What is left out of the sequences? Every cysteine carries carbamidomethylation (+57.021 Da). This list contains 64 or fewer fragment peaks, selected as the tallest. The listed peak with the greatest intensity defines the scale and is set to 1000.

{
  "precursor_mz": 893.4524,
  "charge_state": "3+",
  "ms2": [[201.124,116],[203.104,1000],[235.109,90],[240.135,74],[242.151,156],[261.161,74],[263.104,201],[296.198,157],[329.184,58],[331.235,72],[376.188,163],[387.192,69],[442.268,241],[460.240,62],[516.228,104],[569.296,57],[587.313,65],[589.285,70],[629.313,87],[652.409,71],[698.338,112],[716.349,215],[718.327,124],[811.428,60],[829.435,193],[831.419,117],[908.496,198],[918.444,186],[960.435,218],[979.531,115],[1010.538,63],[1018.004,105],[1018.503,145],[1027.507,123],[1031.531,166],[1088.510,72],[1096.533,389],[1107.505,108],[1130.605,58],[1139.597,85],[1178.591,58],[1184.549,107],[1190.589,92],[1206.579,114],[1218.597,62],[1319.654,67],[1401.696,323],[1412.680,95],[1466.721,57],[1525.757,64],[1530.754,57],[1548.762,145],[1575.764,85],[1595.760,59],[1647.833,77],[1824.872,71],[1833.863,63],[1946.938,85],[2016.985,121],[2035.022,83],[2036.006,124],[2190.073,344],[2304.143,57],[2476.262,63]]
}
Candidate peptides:
* LSIQPLTQEEFDFVLSLEEKEPS	99%
Formula: C121H188N26O42
Theoretical neutral mass: 2677.3374 Da
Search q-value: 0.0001
Protein match: Thymocyte nuclear protein 1 (THYN1, Q9P016)
Precursor neutral mass: 2677.335 Da
Fragment matches: y2 at 203.10; y4 at 460.24; y5 at 589.29; y6 at 718.33; y7 at 831.42; y8 at 918.44; y9 at 1031.53; y10 at 1130.61; b2 at 201.12; b4 at 442.27; b6 at 652.41; b10 at 1139.60; b12 at 1401.70; b13 at 1548.76; b14 at 1647.83; b21 at 2476.26; b3-H2O at 296.20; b13-H2O at 1530.75; int. SIQ at 329.18; int. EEK at 387.19; int. EEKE at 516.23; int. PLTQE at 569.30; int. PLTQEE at 698.34

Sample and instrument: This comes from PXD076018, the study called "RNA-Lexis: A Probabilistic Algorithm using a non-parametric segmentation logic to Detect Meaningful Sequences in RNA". The sample was prepared from Homo sapiens. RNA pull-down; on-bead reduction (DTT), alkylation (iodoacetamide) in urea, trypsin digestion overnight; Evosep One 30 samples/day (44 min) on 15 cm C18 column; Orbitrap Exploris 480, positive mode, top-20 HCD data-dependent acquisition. Cleavage enzyme: trypsin. Instrument | Orbitrap Exploris 480. The peak lists were processed by MaxQuant, which moves fragments of known charge to their 1+ m/z.